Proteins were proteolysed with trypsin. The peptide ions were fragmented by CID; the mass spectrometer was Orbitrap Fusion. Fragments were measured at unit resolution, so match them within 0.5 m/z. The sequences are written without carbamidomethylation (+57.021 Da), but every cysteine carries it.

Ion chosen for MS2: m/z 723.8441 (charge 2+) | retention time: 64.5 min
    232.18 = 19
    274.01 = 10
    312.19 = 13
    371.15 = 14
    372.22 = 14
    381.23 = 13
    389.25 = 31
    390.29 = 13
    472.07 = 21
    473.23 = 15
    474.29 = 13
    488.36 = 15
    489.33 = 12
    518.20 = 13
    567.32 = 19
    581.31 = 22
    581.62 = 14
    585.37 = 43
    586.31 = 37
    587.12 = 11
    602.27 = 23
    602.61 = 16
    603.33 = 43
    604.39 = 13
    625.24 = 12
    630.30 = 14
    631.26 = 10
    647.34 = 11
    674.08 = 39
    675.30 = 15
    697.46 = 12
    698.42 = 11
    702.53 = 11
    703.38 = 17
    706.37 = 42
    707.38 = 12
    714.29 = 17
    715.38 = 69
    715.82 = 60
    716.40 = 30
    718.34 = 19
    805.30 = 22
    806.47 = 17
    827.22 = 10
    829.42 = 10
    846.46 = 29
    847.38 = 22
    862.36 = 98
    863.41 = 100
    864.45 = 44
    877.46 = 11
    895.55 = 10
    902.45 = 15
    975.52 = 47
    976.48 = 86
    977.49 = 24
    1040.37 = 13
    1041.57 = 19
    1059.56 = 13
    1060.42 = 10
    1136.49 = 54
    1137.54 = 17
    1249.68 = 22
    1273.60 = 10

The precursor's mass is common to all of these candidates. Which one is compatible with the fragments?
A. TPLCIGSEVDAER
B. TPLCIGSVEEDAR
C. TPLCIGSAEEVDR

Select C (TPLCIGSAEEVDR).

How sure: high, 99%
Explained peaks:
312.19 b3
371.15 y3-H2O
372.22 y3-NH3
389.25 y3
472.07 b4
488.36 y9++
518.20 y4
567.32 b5-H2O
585.37 b5
630.30 y5-NH3
647.34 y5
715.82 precursor-NH3++
718.34 y6
805.30 y7
862.36 y8
975.52 y9
1040.37 b10-H2O